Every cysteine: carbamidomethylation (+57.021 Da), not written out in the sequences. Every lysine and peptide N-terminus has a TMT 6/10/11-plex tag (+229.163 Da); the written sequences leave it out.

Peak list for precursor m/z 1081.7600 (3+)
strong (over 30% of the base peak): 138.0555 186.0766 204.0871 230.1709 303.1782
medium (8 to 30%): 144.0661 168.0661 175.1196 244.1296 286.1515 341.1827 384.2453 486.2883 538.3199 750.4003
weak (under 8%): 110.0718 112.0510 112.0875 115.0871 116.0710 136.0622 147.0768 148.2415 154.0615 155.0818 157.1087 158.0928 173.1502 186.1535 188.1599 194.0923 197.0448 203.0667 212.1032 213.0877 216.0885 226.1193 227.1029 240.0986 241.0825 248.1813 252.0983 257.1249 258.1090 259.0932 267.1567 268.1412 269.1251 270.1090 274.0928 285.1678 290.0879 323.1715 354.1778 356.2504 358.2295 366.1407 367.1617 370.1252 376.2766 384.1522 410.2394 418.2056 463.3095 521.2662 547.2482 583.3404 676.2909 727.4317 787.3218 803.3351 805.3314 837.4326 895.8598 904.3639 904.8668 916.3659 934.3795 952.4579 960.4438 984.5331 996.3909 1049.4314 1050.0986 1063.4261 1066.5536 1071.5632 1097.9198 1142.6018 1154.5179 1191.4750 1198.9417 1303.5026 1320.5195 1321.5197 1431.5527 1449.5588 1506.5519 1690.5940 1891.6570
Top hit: PGPGPDSDSDS[+79.9663]DSDREEQEEEEEDQR, strong; or PGPGPDSDS[+79.9663]DSDSDREEQEEEEEDQR, very weak
Same sequence; the site is what is uncertain.
PTMs: phosphorylation on S11
Theoretical neutral mass: 3242.2483 Da
Intensity explained: 47%
Protein: Protein phosphatase 1 regulatory subunit 37 (Ppp1r37, Q8BKR5)
Organism: Mus musculus
Neutral mass: 3242.258 Da
Ion assignments (best match): y1 = 175.1196, y2 = 303.1782, y3 = 418.2056, y4 = 547.2482, y5 = 676.2909, y6 = 805.3314, y7 = 934.3795, y8 = 1063.4261, y9 = 1191.4750, y10 = 1320.5195, y11 = 1449.5588, y12^2+ = 803.3351, y14^2+ = 904.3639, b2 = 384.2453, b4 = 538.3199, b6 = 750.4003, b7 = 837.4326, b8 = 952.4579, b10 = 1154.5179, b11 = 1321.5197, y1-H2O = 157.1087, y1-NH3 = 158.0928, y2-H2O = 285.1678, y2-NH3 = 286.1515, y6-H2O = 787.3218, y7-H2O = 916.3659, y11-H2O = 1431.5527, y14-NH3^2+ = 895.8598, y16-H3PO4^2+ = 996.3909, b11-H2O = 1303.5026, a2 = 356.2504, internal GPG = 212.1032, internal GPD = 270.1090, internal PGPD = 367.1617, Imm-R-NH3 = 112.0875, intact tag = 230.1709, y14^2+ iso1 = 904.8668

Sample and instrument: Source species: Mus musculus. Sample details: strain: C57BL/6J; material: pancreatic islets.